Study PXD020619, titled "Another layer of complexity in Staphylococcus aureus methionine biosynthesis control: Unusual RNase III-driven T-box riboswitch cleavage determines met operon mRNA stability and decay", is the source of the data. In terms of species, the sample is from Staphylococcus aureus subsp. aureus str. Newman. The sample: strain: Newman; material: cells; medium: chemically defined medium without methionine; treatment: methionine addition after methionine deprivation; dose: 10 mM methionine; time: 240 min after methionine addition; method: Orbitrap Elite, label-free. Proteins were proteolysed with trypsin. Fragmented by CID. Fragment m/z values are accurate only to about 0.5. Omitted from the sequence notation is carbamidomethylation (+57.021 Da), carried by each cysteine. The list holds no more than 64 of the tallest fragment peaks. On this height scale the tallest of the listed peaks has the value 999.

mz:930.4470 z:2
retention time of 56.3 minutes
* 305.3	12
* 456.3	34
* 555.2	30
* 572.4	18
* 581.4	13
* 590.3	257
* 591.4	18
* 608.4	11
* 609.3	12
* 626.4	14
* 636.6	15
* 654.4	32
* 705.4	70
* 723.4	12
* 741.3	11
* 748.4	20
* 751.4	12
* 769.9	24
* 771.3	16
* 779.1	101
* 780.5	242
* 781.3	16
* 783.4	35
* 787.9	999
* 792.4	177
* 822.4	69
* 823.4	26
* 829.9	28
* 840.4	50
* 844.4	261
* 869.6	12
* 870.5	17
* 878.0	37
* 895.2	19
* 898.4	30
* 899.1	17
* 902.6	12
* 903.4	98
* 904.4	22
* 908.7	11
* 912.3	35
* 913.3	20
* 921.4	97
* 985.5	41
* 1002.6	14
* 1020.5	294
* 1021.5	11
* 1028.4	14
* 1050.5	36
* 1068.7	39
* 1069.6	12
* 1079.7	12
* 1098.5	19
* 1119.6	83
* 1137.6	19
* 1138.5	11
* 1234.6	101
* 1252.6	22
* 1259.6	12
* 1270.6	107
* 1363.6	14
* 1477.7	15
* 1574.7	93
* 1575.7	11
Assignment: unidentified
Precursor neutral mass: 1858.879 Da